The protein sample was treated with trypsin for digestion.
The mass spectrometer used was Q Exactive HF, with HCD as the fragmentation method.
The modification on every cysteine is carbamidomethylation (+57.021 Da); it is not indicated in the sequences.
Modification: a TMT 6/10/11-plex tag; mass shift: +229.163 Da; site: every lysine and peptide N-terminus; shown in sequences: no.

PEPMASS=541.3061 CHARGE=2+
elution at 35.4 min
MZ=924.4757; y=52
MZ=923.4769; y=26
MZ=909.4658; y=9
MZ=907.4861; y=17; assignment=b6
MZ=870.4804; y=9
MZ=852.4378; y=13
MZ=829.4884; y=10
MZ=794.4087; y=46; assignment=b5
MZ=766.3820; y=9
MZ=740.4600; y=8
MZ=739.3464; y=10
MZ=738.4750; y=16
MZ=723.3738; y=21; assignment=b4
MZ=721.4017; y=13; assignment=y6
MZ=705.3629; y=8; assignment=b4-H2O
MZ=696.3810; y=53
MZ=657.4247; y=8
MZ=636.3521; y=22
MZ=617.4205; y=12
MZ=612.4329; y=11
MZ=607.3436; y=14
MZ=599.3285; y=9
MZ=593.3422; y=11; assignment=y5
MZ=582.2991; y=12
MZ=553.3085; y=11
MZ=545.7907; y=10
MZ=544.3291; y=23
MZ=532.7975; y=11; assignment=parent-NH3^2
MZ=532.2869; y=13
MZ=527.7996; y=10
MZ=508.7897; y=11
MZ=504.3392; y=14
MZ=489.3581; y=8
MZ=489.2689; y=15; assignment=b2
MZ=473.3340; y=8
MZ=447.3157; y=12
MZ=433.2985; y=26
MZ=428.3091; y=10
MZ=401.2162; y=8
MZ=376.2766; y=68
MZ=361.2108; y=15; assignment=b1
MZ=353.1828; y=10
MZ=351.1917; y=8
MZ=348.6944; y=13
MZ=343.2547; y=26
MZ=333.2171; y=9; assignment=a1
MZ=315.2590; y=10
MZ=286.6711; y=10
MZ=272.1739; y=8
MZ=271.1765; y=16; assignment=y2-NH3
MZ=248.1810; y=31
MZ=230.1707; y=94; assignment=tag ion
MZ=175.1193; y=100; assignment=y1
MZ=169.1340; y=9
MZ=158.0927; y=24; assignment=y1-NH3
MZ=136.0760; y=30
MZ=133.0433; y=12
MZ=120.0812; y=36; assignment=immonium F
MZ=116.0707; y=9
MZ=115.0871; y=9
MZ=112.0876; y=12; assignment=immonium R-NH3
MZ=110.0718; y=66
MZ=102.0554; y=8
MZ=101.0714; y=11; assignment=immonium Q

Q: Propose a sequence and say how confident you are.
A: MQFSALR (0.98)

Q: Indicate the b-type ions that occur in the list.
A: b1, b2, b4, b5 and b6.

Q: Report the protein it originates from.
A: Alpha-mannosidase (Man2b1, F7FG85), residues 897 to 903.

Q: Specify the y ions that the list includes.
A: y1, y5 and y6.